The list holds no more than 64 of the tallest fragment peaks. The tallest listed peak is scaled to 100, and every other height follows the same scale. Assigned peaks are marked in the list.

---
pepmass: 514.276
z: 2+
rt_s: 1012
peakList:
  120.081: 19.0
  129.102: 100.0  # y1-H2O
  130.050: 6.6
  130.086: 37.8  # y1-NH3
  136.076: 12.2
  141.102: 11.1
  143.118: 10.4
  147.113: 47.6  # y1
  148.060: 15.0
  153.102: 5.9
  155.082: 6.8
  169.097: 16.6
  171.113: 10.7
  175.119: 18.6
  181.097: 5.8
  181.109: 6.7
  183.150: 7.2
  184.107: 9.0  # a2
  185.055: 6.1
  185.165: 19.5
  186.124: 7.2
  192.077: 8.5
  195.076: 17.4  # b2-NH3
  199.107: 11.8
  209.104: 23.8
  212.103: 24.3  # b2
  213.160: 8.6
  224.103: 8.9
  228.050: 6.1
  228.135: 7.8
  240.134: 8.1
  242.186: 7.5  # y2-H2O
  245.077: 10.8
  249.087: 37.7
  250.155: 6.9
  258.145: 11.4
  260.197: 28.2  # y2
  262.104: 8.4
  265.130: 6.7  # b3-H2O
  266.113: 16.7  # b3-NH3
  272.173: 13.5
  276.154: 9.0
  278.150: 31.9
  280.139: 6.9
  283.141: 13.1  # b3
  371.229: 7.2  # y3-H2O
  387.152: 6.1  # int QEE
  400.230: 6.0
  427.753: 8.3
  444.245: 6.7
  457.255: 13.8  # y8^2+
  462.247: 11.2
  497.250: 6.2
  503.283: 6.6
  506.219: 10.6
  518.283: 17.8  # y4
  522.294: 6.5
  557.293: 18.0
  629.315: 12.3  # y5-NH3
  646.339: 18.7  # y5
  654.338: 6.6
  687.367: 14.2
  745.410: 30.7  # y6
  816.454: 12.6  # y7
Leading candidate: NPAVQEEIK
Est. probability: 99%
Lower-ranked matches: -
Chemical formula: C44H74N12O16
Monoisotopic mass: 1026.5346 Da
Matched intensity: 46%
Backbone bonds with an ion: 7 of 8
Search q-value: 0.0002
Taxon: Mus musculus
Precursor neutral mass: 1026.537 Da
Stretches of unproven order: none

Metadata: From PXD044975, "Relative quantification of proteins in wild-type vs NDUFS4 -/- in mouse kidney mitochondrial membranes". Source organism: Mus musculus. The sample: material: kidney mitochondrial membranes; genotype: wild type; health: healthy; time: age 4-5 weeks. Protease used: trypsin. Recorded with HCD fragmentation (instrument: Q Exactive HF).